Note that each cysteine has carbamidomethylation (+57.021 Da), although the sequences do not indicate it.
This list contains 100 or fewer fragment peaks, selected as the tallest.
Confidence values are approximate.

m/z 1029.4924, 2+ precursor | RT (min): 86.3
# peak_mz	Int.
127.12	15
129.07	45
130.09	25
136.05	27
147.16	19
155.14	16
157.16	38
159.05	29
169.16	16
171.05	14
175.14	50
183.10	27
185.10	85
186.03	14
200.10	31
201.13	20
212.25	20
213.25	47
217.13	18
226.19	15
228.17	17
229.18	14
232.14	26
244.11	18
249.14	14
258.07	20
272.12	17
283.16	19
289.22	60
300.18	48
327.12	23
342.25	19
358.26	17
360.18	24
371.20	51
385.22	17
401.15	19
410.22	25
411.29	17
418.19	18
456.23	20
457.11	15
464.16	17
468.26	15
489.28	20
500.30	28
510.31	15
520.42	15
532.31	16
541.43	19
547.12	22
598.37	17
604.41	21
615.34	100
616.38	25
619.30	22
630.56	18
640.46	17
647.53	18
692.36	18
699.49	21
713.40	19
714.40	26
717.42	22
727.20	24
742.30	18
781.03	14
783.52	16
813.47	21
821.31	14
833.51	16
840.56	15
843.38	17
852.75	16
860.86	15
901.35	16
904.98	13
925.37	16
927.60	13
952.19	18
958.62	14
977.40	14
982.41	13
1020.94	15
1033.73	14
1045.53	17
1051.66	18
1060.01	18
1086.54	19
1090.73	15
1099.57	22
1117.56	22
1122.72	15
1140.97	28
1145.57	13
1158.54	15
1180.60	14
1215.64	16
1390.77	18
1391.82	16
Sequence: AIADLPFDEDASVVPNDGGR 99%
Modifications: none; Molecular formula: C88H136N24O33; Precursor mass error: +0.0 ppm; Bonds covered: 11 of 19; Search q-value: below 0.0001; From protein: ferredoxin--NADP(+) reductase (fprB, I7GEM3); Position in protein: 413-432; Observed mass: 2056.970 Da; Order not shown by the fragments: A1-I2, A3-D4, L5-D8, D10-A11, P15-D17
Ions assigned:
615.34	y6
185.10	b2
289.22	y3
371.20	b4
175.14	y1
157.16	a2
232.14	y2
714.40	y7
616.38	y6 isotope
813.47	y8
456.23	a5
1086.54	y11
228.17	a3
843.38	b8
272.12	y3-NH3
1215.64	y12
1158.54	b11

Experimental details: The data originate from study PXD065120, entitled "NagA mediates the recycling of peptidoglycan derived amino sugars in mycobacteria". Origin (species): Mycolicibacterium smegmatis. Sample conditions: material: whole cells; medium: Middlebrook 7H9; time: mid-exponential phase (OD600 0.8); genotype: nagA deletion mutant. The protease here was trypsin. The instrument used was Orbitrap Fusion. Low-resolution MS/MS; allow 0.5 m/z on fragment masses.